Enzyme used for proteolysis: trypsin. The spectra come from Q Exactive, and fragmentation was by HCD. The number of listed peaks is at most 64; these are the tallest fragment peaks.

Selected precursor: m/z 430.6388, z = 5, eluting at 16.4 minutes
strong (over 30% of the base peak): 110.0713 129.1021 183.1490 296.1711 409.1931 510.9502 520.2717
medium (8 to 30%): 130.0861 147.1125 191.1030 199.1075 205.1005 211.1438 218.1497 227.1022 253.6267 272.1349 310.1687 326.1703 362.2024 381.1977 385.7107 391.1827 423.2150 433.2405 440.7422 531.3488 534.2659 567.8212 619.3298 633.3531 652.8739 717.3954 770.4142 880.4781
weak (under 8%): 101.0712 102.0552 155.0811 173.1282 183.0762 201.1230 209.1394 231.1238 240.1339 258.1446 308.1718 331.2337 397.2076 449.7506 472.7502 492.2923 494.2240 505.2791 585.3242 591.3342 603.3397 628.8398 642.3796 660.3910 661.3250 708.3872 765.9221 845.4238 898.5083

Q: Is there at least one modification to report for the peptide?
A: No.

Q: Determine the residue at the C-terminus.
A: Lysine, K.

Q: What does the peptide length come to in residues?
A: 19 residues in total.

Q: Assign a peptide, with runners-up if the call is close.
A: RDHPLPEVAHVKHLSASQK (99%)

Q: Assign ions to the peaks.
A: 147.1125: y(1), 362.2024: y(3), 433.2405: y(4), 520.2717: y(5), 633.3531: y(6), 770.4142: y(7), 385.7107: y(7)++, 898.5083: y(8), 567.8212: y(10)++, 603.3397: y(11)++, 652.8739: y(12)++, 717.3954: y(13)++, 765.9221: y(14)++, 510.9502: y(14)+++, 272.1349: b(2), 409.1931: b(3), 205.1005: b(3)++, 253.6267: b(4)++, 619.3298: b(5), 310.1687: b(5)++, 845.4238: b(7), 423.2150: b(7)++, 472.7502: b(8)++, 129.1021: y(1)-H2O, 130.0861: y(1)-NH3, 258.1446: y(2)-NH3, 708.3872: y(13)-H2O++, 391.1827: b(3)-H2O, 381.1977: a(3), 591.3342: a(5), 173.1282: internal-LS-CO, 183.1490: internal-PL-CO, 199.1075: internal-PE-CO, 201.1230: internal-LS, 211.1438: internal-PL, 227.1022: internal-PE, 308.1718: internal-VAH, 326.1703: internal-PEV, 397.2076: internal-PEVA, 534.2659: internal-PEVAH, 101.0712: Q immonium, 102.0552: E immonium, 110.0713: H immonium

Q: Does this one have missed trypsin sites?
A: The missed-cleavage count is 2, with no cut after R1 and K12.

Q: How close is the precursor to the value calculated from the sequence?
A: The m/z should be 430.6383 in theory, so the error is +1.1 ppm.

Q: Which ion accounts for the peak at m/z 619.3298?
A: The peak at m/z 619.3298 belongs to b(5), i.e. the first 5 residues (RDHPL), charge 1+.